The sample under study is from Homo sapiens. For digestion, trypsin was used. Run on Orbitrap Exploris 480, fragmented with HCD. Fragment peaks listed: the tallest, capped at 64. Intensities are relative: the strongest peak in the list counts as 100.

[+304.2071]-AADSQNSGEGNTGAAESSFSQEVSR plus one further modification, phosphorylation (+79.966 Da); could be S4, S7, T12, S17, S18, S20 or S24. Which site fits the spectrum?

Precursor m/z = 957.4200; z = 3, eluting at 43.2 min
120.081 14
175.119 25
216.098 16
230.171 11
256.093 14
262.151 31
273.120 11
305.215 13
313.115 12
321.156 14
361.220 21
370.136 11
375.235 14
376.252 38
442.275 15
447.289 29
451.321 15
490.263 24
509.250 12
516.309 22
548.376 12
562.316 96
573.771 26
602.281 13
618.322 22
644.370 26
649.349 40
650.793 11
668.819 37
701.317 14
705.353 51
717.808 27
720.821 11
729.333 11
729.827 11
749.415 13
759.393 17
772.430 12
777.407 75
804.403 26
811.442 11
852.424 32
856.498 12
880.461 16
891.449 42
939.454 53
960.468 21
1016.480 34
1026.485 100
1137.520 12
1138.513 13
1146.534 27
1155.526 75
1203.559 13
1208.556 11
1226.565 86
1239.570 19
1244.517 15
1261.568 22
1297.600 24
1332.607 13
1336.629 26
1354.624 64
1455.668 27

b4 at 649.349, b5 at 777.407 and b6 at 891.449 will fit S7 but will not fit S4. Take b9 at 1244.517 and y14 at 1455.668: this evidence fits S7 and not T12. Ion(s) y9 at 1026.485, y10 at 1155.526 and y11 at 1226.565: match for S7, no match for S17. The residue carrying it is S7: [+304.2071]-AADSQNS[+79.9663]GEGNTGAAESSFSQEVSR.

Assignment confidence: secure, 99%
Marked peaks: 120.081 = immonium F, 175.119 = y1, 216.098 = SQ internal, 262.151 = y2, 273.120 = GNT internal, 305.215 = whole tag, 361.220 = y3, 376.252 = b1, 447.289 = b2, 490.263 = y4, 562.316 = b3, 618.322 = y5, 649.349 = b4, 705.353 = y6, 749.415 = a5, 759.393 = b5-18, 777.407 = b5, 852.424 = y7, 891.449 = b6, 939.454 = y8, 960.468 = b7-98, 1026.485 = y9, 1137.520 = y10-18, 1146.534 = b9-98, 1155.526 = y10, 1203.559 = b10-98, 1208.556 = y11-18, 1226.565 = y11, 1244.517 = b9, 1297.600 = y12, 1354.624 = y13, 1455.668 = y14